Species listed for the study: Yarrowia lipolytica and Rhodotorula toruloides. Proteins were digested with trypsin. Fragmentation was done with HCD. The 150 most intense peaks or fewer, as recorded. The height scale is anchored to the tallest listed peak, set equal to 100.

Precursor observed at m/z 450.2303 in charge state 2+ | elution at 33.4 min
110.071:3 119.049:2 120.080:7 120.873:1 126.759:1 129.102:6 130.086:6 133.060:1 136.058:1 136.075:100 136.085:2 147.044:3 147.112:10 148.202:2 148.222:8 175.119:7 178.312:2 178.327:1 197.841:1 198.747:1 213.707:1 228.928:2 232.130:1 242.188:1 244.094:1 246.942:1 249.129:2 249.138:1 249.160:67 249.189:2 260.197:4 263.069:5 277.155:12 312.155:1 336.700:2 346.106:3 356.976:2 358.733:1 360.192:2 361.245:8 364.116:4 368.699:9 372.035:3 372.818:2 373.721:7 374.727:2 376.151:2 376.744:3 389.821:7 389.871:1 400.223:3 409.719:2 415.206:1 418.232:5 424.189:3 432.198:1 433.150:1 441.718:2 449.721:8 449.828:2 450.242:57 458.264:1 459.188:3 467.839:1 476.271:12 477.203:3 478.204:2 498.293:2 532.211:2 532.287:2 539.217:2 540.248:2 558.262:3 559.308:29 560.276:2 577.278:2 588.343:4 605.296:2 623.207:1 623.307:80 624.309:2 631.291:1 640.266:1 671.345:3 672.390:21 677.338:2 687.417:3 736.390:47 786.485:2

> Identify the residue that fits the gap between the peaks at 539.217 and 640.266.
gap=101.049; residue=threonine (T); residue mass=101.048

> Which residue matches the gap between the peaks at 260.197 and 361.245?
The residue matching the gap of 101.048 is threonine (T), residue mass 101.048.

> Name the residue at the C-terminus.
K = lysine.

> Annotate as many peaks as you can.
147.112 (y1 +K), 260.197 (y2 +L), 361.245 (y3 +T), 476.271 (y4 +D), 623.307 (y5 +M(ox)), 312.155 (y5++), 736.390 (y6 +L), 368.699 (y6++), 277.155 (b2 +YL), 424.189 (b3 +M(ox)), 539.217 (b4 +D), 640.266 (b5 +T), 129.102 (y1-H2O), 130.086 (y1-NH3), 242.188 (y2-H2O), 458.264 (y4-H2O), 559.308 (y5-CH4SO), 605.296 (y5-H2O), 672.390 (y6-CH4SO), 336.700 (y6-CH4SO++), 360.192 (b3-CH4SO), 249.160 (a2), 418.232 (parent-CH4SO++), 441.718 (parent-NH3++), 263.069 (M(ox)D internal), 346.106 (M(ox)DT-H2O internal), 364.116 (M(ox)DT internal), 376.151 (LM(ox)D internal), 477.203 (LM(ox)DT internal), 136.075 (imm(Y)), 478.204 (LM(ox)DT internal isotope), 624.309 (y5 isotope)

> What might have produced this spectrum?
* YLM(ox)DTLK: 99%

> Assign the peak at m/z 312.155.
m/z 312.155: y5++, the last 5 residues (MDTLK), charge 2+.

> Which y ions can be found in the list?
y1, y2, y3, y4, y5 and y6.

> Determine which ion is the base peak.
The ion at m/z 136.075 is imm(Y), corresponding to the immonium ion of tyrosine.

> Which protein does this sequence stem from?
26S proteasome regulatory subunit RPN2 (FGENESH: predicted gene_3.233, A0A0K3CFE6, Rhodotorula toruloides), residues 466 to 472 (not unique: other genes encoding it, 2).